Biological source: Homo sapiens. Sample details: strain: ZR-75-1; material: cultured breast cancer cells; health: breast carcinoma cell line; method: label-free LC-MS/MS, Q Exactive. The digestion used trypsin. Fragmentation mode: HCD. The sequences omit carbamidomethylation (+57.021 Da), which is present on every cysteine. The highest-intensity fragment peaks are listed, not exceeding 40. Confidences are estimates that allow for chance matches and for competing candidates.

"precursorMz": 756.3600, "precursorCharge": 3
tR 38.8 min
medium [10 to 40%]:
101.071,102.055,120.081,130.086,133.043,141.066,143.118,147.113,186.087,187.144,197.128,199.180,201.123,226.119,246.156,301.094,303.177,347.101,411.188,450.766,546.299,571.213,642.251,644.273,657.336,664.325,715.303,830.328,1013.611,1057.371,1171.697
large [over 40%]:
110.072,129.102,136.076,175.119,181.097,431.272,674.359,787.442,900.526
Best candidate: (+42.01)-M(+15.99)LGETCADCGTILLQDKQR - good
Molecular formula: C91H155N27O34S3
Explained intensity: 48%
Stretches of unproven order: M1-T11
Interpreted peaks:
mz,ion
101.071,imm Q
102.055,imm E
133.043,imm C(cam)
175.119,y1
303.177,y2
347.101,int(CAD)
431.272,y3
450.766,y7²⁺
546.299,y4
657.336,y5-NH3
674.359,y5
787.442,y6
900.526,y7
1013.611,y8